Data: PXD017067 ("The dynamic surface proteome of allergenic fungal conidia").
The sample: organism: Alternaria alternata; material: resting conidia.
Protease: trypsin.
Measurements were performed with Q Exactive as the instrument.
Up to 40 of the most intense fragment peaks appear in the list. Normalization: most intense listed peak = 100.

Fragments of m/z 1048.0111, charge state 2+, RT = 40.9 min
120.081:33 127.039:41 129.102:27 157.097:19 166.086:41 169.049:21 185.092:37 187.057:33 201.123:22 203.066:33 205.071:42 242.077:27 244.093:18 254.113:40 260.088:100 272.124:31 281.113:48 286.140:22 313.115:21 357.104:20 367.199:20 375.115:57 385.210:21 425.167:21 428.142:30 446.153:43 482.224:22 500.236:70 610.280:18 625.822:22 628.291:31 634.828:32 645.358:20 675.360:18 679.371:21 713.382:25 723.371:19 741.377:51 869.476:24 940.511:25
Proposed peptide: PSSLDQLKASGTTVVADSGDF - 0.99
PTMs: none; Calculated monoisotopic mass: 2094.0117 Da; Bond coverage: 11 of 20; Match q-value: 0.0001; Protein match: Transaldolase (AA0117_g5183, A0A177DIQ1); Neutral mass: 2094.008 Da; Peptide ends: one end was not made by the enzyme; Order not fixed by the main ion series: P1-S2, S10-D17, S18-G19
Ions assigned: y1 = 166.086, y2 = 281.113, y4 = 425.167, b2 = 185.092, b3 = 272.124, b4 = 385.210, b5 = 500.236, b6 = 628.291, b7 = 741.377, b8 = 869.476, b9 = 940.511, b3-H2O = 254.113, b4-H2O = 367.199, b5-H2O = 482.224, b6-H2O = 610.280, b7-H2O = 723.371, b13-H2O²⁺ = 634.828, a2 = 157.097, a7 = 713.382, int(SL) = 201.123, int(DS) = 203.066, int(DSG-H2O) = 242.077, int(DQ) = 244.093, int(DSG) = 260.088, int(VAD) = 286.140, int(DSGD) = 375.115, Imm-F = 120.081